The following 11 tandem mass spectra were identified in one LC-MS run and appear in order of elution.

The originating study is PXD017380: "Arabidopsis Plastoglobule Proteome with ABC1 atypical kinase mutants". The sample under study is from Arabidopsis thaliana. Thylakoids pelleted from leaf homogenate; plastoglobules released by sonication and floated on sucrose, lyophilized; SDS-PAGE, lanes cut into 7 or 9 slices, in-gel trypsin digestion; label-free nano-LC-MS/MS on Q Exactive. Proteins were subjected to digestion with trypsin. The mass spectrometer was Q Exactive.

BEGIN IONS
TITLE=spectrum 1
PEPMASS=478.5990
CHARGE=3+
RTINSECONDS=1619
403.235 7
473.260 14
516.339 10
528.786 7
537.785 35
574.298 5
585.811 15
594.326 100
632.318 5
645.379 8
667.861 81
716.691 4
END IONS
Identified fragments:
  473.26 y7++
  537.79 y8++
  585.81 y9-NH3++
  594.33 y9++
  667.86 y10++
Interpretation: VFLEEEKDLRR (0.90)
Calculated mass: 1432.7674 Da | Mass error: +5.4 ppm | Residues the ladder does not order: E5-R11

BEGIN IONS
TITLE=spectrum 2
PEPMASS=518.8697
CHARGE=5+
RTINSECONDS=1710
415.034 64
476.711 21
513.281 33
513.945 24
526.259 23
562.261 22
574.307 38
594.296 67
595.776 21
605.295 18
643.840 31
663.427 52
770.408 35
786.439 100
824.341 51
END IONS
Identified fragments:
  476.71 b8++
  513.95 y15+++
  526.26 b9++
  594.30 y11++
  643.84 y12++
  770.41 y15++
  786.44 y8
  824.34 b7
Interpretation: HGHVDYDKVPGVVYTHPEVASVGK (0.90)
Calculated mass: 2589.2976 Da | Mass error: +5.6 ppm | Residues the ladder does not order: H1-D7, P10-V12, Y14-H16, P17-K24

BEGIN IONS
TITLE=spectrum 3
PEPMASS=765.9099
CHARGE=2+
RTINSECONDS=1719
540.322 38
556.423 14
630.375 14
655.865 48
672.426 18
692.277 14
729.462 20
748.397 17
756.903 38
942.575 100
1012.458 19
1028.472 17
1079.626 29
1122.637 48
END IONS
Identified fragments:
  540.32 y11++
  655.87 y14++
  729.46 y7
  756.90 p-H2O++
  942.58 y10
  1079.63 y11
Interpretation: GYSGSHGGVVGSVLVR (0.90)
Calculated mass: 1529.7950 Da | Mass error: +6.7 ppm | Residues the ladder does not order: G1-Y2, S3-S5, G7-V9, V10-R16

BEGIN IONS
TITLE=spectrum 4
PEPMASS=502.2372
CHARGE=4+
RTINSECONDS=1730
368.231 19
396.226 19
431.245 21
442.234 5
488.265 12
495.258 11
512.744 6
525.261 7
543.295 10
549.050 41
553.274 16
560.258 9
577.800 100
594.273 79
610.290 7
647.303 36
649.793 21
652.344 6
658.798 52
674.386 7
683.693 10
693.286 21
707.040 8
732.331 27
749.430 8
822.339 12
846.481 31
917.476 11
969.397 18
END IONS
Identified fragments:
  396.23 b4-H2O
  495.26 y4
  512.74 y8++
  594.27 y9++
  610.29 y5
  649.79 y10-H2O++
  658.80 y10++
  732.33 y11++
Interpretation: EKGVEFEYREEDFSNK (0.90)
Calculated mass: 2004.9065 Da | Mass error: +6.6 ppm | Residues the ladder does not order: E1-E5, R9-E11, F13-K16

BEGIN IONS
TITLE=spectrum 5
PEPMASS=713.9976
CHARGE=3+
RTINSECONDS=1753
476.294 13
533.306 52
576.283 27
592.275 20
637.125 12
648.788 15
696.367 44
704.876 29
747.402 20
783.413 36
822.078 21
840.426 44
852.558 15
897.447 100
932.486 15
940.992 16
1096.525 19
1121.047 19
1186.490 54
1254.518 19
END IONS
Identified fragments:
  533.31 y5
  696.37 y6
  783.41 y7
  840.43 y8
  897.45 y9
Interpretation: YKDGVLM(+15.99)ASDM(+15.99)GGSYGSTLR (0.90)
Calculated mass: 2138.9613 Da | Mass error: +4.5 ppm | Source protein: Proteasome subunit beta type-4 (PBG1, Q7DLR9) | Protein's organism: Arabidopsis thaliana | Residues the ladder does not order: Y1-M11, G16-R20

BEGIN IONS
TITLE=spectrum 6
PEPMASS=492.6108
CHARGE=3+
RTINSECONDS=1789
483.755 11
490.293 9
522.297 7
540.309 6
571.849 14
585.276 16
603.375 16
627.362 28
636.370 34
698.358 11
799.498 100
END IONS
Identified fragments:
  490.29 y4
  540.31 internal PVLET
  571.85 y10++
  603.38 y5
  627.36 y11-H2O++
  636.37 y11++
  799.50 y7
Interpretation: GFENTKPVLETIK (0.90)
Calculated mass: 1474.8031 Da | Mass error: +5.0 ppm | Residues the ladder does not order: G1-F2, N4-K6, P7-V8, E10-K13

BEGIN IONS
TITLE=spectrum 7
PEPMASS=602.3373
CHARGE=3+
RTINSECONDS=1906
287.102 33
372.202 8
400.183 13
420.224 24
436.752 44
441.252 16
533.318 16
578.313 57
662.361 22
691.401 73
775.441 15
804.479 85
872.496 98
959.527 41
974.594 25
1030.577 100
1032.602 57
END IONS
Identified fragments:
  436.75 y8++
  872.50 y8
  959.53 y9
  1030.58 b10
Interpretation: RIATYVAASPDLVGFPK (0.90)
Calculated mass: 1803.9883 Da | Mass error: +1.0 ppm | Source protein: Myb-like domain-containing protein (AXX17_At5g29440, A0A178UGA3) | Protein's organism: Arabidopsis thaliana | Residues the ladder does not order: R1-A8, D11-K17

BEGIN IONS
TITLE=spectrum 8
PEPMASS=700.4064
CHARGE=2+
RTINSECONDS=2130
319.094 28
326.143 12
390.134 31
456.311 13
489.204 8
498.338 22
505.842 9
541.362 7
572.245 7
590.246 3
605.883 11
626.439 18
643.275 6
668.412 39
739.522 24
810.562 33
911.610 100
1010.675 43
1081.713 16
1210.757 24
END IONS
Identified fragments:
  319.09 b2
  390.13 b3
  456.31 y8++
  489.20 b4
  498.34 y4
  505.84 y9++
  541.36 y10++
  572.25 b5-H2O
  590.25 b5
  605.88 y11++
  626.44 y5
  643.28 b6-H2O
  739.52 y6
  810.56 y7
  911.61 y8
  1010.68 y9
  1081.71 y10
  1210.76 y11
Interpretation: (+42.01)-M(+15.99)EAVTAIKPLIR (0.99)
Calculated mass: 1398.7905 Da | Mass error: +5.6 ppm | Residues the ladder does not order: P9-R12

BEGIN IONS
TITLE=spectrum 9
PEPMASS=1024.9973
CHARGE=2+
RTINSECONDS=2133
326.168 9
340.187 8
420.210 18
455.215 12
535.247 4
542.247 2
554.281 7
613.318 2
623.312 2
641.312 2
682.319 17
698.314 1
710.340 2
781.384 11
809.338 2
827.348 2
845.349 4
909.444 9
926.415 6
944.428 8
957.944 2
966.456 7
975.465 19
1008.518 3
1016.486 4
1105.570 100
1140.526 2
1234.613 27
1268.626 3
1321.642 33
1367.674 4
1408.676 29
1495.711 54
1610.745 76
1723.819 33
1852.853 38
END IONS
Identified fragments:
  326.17 b3
  340.19 internal PEL
  455.22 internal PELD
  535.25 y5
  542.25 internal PELDS
  554.28 b5
  613.32 a6
  623.31 b6-H2O
  641.31 b6
  682.32 y6
  710.34 b7-H2O
  781.38 y7
  909.44 y8
  926.42 b9-H2O
  944.43 b9
  966.46 y18-H2O++
  975.47 y18++
  1008.52 y9
  1016.49 p-NH3++
  1105.57 y10
  1140.53 b11
  1234.61 y11
  1321.64 y12
  1367.67 b13
  1408.68 y13
  1495.71 y14
  1610.75 y15
  1723.82 y16
  1852.85 y17
Interpretation: VPELDSSSEPVQVFDGSTR (0.99)
Calculated mass: 2047.9698 Da | Mass error: +5.0 ppm | Residues the ladder does not order: D15-R19

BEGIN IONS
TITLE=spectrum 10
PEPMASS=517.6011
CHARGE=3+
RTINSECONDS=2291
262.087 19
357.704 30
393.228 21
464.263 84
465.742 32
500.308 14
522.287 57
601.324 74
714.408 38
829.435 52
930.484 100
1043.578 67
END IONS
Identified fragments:
  262.09 internal M(+15.99)N
  357.70 y6++
  393.23 y3
  464.26 y4
  465.74 y8++
  522.29 y9++
  601.32 y5
  714.41 y6
  829.44 y7
  930.48 y8
Interpretation: VM(+15.99)NFLTDLHAAFR (0.99)
Calculated mass: 1549.7711 Da | Mass error: +6.7 ppm | Residues the ladder does not order: V1-F4, A11-R13

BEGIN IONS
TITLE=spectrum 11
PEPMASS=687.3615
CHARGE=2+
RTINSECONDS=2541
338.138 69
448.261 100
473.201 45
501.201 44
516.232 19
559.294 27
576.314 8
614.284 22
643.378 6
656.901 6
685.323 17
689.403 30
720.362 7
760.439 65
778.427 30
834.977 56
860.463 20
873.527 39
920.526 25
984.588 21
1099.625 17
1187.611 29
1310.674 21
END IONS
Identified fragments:
  338.14 b3
  448.26 y4
  501.20 b4
  559.29 y5-NH3
  576.31 y5
  614.28 b5
  685.32 b6
  689.40 y6
  760.44 y7
  873.53 y8
Interpretation: (-17.03)-QPEYLAIQPFGK (0.99)
Calculated mass: 1372.7027 Da | Mass error: +4.2 ppm | Residues the ladder does not order: Q1-E3, P9-K12